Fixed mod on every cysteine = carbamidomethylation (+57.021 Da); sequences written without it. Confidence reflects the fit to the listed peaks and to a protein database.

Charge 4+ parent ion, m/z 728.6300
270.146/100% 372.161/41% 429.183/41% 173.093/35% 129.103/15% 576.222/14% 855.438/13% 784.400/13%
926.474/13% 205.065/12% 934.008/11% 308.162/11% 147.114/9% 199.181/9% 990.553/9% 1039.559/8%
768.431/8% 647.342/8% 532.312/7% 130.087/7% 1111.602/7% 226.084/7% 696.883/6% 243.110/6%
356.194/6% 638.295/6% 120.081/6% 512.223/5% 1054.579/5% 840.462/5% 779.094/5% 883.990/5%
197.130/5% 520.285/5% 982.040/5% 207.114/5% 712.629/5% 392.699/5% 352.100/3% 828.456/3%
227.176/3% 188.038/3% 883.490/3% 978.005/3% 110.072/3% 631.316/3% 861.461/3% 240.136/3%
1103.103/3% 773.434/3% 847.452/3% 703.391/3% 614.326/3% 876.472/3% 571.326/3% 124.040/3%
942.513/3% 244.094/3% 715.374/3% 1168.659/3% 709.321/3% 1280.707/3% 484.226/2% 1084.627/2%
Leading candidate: QLM[Oxidation]GMINQLTSLREQLLAAHDEQKK, 80%; QLMGM[Oxidation]INQLTSLREQLLAAHDEQKK, 5%
The site of the modification is ambiguous.
Protein match: Transcription factor SOX-5 (SOX5, P35711); Measured neutral mass: 2910.491 Da
Fragment assignments for the leading candidate: 147.114 (y1 +K); 532.312 (y4 +EQK); 647.342 (y5 +D); 784.400 (y6 +H); 392.699 (y6^2); 855.438 (y7 +A); 926.474 (y8 +A); 1039.559 (y9 +L); 520.285 (y9^2); 1280.707 (y11 +QL); 883.490 (y15^2); 934.008 (y16^2 +T); 990.553 (y17^2 +L); 1054.579 (y18^2 +Q); 703.391 (y18^3); 1111.602 (y19^2 +N); 779.094 (y20^3 +I); 129.103 (y1-H2O); 130.087 (y1-NH3); 982.040 (y17-NH3^2); 1103.103 (y19-NH3^2); 372.161 (b3-NH3); 429.183 (b4-NH3); 199.181 (LL-CO internal); 205.065 (M[Oxidation]G internal); 227.176 (LL internal); 243.110 (NQ internal); 356.194 (INQ internal); 110.072 (immonium H); 883.990 (y15^2+i)

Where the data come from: The sample analysed here came from Homo sapiens. Cleavage enzyme: trypsin. Fragmentation: HCD.